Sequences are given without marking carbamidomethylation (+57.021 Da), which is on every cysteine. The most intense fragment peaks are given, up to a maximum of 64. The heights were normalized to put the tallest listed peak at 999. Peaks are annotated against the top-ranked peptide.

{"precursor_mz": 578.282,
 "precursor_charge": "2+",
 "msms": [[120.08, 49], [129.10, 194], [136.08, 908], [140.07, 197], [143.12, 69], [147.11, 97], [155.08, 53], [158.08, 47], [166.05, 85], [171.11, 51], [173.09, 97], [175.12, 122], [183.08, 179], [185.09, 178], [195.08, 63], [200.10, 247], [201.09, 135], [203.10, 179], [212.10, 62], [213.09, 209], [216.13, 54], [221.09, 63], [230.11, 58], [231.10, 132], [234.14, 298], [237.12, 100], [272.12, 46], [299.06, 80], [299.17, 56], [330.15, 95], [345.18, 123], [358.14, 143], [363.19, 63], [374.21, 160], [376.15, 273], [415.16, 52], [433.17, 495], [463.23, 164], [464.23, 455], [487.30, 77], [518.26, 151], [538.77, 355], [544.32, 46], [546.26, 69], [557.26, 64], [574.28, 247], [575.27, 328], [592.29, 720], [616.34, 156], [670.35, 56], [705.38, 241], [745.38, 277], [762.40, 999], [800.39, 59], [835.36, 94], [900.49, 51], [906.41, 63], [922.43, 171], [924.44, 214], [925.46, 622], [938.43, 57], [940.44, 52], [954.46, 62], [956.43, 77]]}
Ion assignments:
  129.10 y1-18
  136.08 imm. Y
  143.12 int. GI-28
  147.11 y1
  171.11 int. GI
  203.10 a2
  212.10 int. QT-18
  213.09 b2-18
  216.13 y2-18
  221.09 int. YG
  230.11 int. QT
  231.10 b2
  234.14 y2
  299.17 int. GIQ
  345.18 y3-18
  363.19 y3
  376.15 b3-18
  433.17 b4-18
  463.23 y8^2+
  464.23 y4
  546.26 b5-18
  574.28 y5-18
  575.27 y5-17
  592.29 y5
  705.38 y6
  762.40 y7
  925.46 y8
ID: ETYGIQTESK (secure, 99%)
Chemical formula: C49H78N12O20
Intensity explained: 63%
Backbone bonds with an ion: 8 of 9
Source protein: Uncharacterized protein (CPAR2_200500, G8BEL8)
Protein positions: 177-186

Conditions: Species sampled: Lodderomyces parapsilosis CDC317. Conditions of this sample: strain: CDC 317 (ATCC MYA-4646); material: biofilm-derived extracellular vesicles; medium: RPMI 1640; time: 48 h biofilm; setting: biofilm in roller bottles, 37 °C. The proteins underwent trypsin digestion. Spectra from Q Exactive.